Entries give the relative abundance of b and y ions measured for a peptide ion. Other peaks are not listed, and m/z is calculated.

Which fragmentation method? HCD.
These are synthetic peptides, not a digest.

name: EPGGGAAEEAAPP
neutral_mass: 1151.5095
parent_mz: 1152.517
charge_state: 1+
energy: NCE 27
Mz: [213.123, 540.241, 669.284, 798.326, 869.364, 940.401]
int: [15, 11, 19, 9, 22, 100]
label: ["y2+", "b7+", "b8+", "b9+", "b10+", "b11+"]

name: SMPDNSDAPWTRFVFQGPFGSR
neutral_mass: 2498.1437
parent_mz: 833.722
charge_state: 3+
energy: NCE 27
Mz: [175.119, 219.080, 563.294, 620.315, 649.344, 699.867, 748.374, 792.907, 841.434, 876.952, 895.442, 934.466, 977.982, 994.510, 1035.003, 1092.516, 1141.043]
int: [3, 8, 5, 15, 2, 5, 6, 3, 53, 63, 16, 24, 23, 3, 48, 37, 100]
label: ["y1+", "b2+", "y5+", "y6+", "y11++", "y12++", "y7+", "y13++", "y14++", "y15++", "y8+", "y16++", "y17++", "y9+", "y18++", "y19++", "y20++"]

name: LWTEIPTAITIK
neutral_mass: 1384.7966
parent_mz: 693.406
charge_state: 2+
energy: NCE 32
Mz: [147.113, 260.197, 300.171, 361.245, 372.237, 401.218, 474.329, 530.261, 545.366, 643.345, 646.413, 743.466, 856.550, 985.593, 1086.641, 1272.720]
int: [5, 3, 42, 17, 5, 8, 7, 9, 5, 2, 3, 100, 16, 13, 45, 1]
label: ["y1+", "y2+", "b2+", "y3+", "y7++", "b3+", "y4+", "b4+", "y5+", "b5+", "y6+", "y7+", "y8+", "y9+", "y10+", "y11+"]

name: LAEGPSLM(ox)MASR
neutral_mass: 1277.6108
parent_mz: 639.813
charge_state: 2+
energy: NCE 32
Mz: [175.119, 185.128, 262.151, 314.171, 333.188, 362.678, 371.193, 454.720, 464.229, 483.231, 547.752, 611.264, 724.348, 811.380, 908.433, 965.454, 1094.497, 1165.534]
int: [9, 96, 14, 14, 20, 3, 8, 81, 8, 43, 8, 94, 29, 33, 78, 100, 49, 17]
label: ["y1+", "b2+", "y2+", "b3+", "y3+", "y6++", "b4+", "y8++", "y4+", "y9++", "y10++", "y5+", "y6+", "y7+", "y8+", "y9+", "y10+", "y11+"]

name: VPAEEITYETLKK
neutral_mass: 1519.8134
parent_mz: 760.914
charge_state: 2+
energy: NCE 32
Mz: [147.113, 197.128, 268.166, 275.208, 388.292, 397.208, 489.340, 526.251, 618.382, 627.335, 639.335, 662.853, 711.380, 740.383, 781.445, 882.493, 903.446, 995.577, 1032.488, 1124.620, 1133.536, 1253.662, 1324.699, 1421.752]
int: [22, 20, 9, 15, 5, 10, 12, 10, 28, 5, 4, 6, 100, 3, 12, 34, 2, 33, 33, 19, 7, 21, 31, 6]
label: ["y1+", "b2+", "b3+", "y2+", "y3+", "b4+", "y4+", "b5+", "y5+", "y10++", "b6+", "y11++", "y12++", "b7+", "y6+", "y7+", "b8+", "y8+", "b9+", "y9+", "b10+", "y10+", "y11+", "y12+"]